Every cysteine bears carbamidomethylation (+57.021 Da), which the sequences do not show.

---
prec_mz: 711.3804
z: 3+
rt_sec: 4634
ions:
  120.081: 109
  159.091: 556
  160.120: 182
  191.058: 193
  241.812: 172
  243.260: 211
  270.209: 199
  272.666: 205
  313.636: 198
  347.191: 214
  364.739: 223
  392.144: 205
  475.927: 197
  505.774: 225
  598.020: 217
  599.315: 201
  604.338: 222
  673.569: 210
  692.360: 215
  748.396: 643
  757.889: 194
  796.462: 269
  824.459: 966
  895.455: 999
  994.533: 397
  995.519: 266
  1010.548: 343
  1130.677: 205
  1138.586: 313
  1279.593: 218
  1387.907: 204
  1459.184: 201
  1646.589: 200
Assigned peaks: 604.338 [y6], 748.396 [y8], 895.455 [y9], 994.533 [y10], 824.459 [b7], 1010.548 [b8], 505.774 [b8(2+)], 1138.586 [b9], 347.191 [b6-H2O(2+)], 796.462 [a7], 120.081 [Imm-F], 159.091 [Imm-W]
Peptide: RQDPTLLWQVFGSATGVTR
Est. probability: 90%
Close rivals: n/a
Formula: C95H150N28O28
Cleavages seen: 6 of 18
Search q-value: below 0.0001
From protein: Voltage-dependent calcium channel subunit alpha-2/delta-2 (Cacna2d2, Q6PHS9)
Position in protein: 243-261
Organism: Mus musculus
Precursor neutral mass: 2131.119 Da

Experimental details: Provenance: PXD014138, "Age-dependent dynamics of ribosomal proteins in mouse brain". This sample is of Mus musculus origin. Digested with trypsin. The instrument was Orbitrap Fusion.